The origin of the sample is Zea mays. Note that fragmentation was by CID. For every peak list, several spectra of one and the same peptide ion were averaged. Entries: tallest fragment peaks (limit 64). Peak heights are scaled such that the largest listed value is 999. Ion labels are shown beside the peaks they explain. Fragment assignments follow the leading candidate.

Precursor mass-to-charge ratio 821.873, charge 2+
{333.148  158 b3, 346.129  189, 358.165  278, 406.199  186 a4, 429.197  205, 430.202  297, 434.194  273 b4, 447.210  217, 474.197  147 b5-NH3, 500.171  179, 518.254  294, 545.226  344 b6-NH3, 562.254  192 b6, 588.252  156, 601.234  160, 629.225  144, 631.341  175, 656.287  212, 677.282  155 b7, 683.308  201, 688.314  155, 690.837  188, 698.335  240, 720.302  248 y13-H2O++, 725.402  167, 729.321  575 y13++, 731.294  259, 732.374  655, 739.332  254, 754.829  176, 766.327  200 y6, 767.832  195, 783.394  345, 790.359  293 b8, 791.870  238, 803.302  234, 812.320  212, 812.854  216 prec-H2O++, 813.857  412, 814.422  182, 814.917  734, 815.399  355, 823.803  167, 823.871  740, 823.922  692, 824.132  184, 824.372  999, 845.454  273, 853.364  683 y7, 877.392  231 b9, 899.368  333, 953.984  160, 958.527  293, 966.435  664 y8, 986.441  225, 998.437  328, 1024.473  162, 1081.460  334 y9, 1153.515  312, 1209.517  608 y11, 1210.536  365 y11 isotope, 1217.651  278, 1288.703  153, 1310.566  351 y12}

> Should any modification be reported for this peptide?
Yes. What should be reported: oxidation on M13.

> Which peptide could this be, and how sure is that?
ANFTGADLSDTLM[+15.9949]DR
Estimated confidence: 0.99

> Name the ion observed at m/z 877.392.
m/z 877.392 is due to b9, that is, the first 9 residues (ANFTGADLS), charge 1+.

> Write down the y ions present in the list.
y6, y7, y8, y9, y11, y12 and y13.

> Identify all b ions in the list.
b3, b4, b6, b7, b8 and b9.